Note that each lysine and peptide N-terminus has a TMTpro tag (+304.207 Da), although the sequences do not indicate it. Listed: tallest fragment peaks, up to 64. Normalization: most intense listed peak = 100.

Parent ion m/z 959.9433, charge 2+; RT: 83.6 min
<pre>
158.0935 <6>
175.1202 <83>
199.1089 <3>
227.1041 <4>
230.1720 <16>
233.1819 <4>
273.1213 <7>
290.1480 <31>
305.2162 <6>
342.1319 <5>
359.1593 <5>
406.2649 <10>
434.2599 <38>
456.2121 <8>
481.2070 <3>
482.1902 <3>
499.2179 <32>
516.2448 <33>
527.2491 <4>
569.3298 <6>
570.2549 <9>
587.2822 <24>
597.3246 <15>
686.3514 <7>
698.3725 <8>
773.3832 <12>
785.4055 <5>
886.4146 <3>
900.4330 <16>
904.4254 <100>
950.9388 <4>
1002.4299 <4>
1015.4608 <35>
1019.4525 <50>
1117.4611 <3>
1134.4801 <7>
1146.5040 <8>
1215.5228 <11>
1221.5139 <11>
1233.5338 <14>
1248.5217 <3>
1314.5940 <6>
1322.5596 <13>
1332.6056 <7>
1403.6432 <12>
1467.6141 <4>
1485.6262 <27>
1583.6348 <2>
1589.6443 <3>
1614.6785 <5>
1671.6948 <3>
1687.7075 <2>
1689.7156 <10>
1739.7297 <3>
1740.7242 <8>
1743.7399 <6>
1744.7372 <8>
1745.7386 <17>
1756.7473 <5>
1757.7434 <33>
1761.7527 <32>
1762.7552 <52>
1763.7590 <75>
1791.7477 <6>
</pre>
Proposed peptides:
#1 EYTSDDMSVAPEDR	99%
Chemical formula: C73[13C]7H124N18[15N]2O32S
Theoretical neutral mass: 1917.8587 Da
Matched intensity: 68%
Bond coverage: 12 of 13
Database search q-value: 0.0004
Taxon: Mus musculus
Fragment assignments: 904.4254 -> y8 | 175.1202 -> y1 | 1019.4525 -> y9 | 434.2599 -> b1 | 1015.4608 -> b6 | 516.2448 -> y4 | 499.2179 -> y4-NH3 | 290.1480 -> y2 | 1485.6262 -> y13 | 587.2822 -> y5 | 900.4330 -> b5 | 597.3246 -> b2 | 1233.5338 -> b8 | 1322.5596 -> y12 | 773.3832 -> y7 | 1403.6432 -> b10 | 1221.5139 -> y11 | 1215.5228 -> b8-H2O | 406.2649 -> a1 | 570.2549 -> y5-NH3 | 698.3725 -> b3 | 1146.5040 -> b7 | 1134.4801 -> y10 | 686.3514 -> y6 | 273.1213 -> y2-NH3 | 1332.6056 -> b9 | 158.0935 -> y1-NH3 | 305.2162 -> tag ion | 1314.5940 -> b9-H2O | 569.3298 -> a2 | 785.4055 -> b4 | 342.1319 -> PED internal | 950.9388 -> precursor-H2O²⁺ | 1002.4299 -> y9-NH3 | 227.1041 -> PE internal | 1467.6141 -> y13-H2O | 886.4146 -> y8-H2O | 1117.4611 -> y10-NH3 | 199.1089 -> PE-CO internal

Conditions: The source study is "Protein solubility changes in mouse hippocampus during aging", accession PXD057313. The origin of the sample is Mus musculus. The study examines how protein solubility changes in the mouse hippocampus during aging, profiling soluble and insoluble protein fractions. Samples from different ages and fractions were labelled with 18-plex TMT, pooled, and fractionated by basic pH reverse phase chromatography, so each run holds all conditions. Conditions of this sample: run type: fraction series; material: hippocampus; fraction: 7. The digestion used trypsin. The peptide ions were fragmented by HCD; the mass spectrometer was Orbitrap Exploris 480.